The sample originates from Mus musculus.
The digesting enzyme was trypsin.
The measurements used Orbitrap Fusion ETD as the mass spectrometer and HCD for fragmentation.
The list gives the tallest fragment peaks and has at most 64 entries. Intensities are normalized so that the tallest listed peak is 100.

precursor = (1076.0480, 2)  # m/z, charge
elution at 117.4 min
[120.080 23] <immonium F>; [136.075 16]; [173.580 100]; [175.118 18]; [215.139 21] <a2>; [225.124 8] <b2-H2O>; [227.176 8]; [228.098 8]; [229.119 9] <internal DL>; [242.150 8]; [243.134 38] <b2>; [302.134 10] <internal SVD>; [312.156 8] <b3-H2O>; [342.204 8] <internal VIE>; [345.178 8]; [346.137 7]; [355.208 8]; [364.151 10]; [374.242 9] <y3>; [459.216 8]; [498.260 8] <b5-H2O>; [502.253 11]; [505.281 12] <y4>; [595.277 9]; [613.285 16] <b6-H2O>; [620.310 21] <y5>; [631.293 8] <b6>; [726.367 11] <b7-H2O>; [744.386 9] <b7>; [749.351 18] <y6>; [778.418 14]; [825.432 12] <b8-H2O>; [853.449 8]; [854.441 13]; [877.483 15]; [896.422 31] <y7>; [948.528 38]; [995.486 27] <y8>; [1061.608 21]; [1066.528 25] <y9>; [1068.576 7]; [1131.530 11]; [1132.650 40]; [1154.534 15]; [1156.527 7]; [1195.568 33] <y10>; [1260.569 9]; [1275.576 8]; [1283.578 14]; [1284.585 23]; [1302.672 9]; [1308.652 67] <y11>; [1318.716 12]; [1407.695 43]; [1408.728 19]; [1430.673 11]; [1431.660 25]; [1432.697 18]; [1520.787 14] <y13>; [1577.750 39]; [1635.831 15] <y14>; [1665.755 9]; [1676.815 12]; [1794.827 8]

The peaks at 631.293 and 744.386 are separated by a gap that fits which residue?
Measured gap 113.093 versus residue mass 113.084: a match to leucine or isoleucine (L/I).

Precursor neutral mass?
2150.081 Da, calculated as (m/z − 1.00728) × 2.

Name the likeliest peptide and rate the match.
ELSSVDLVIEAVFEDMNLK [99%]

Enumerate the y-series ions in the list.
y3, y4, y5, y6, y7, y8, y9, y10, y11, y13 and y14.

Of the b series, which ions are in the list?
b2, b6 and b7.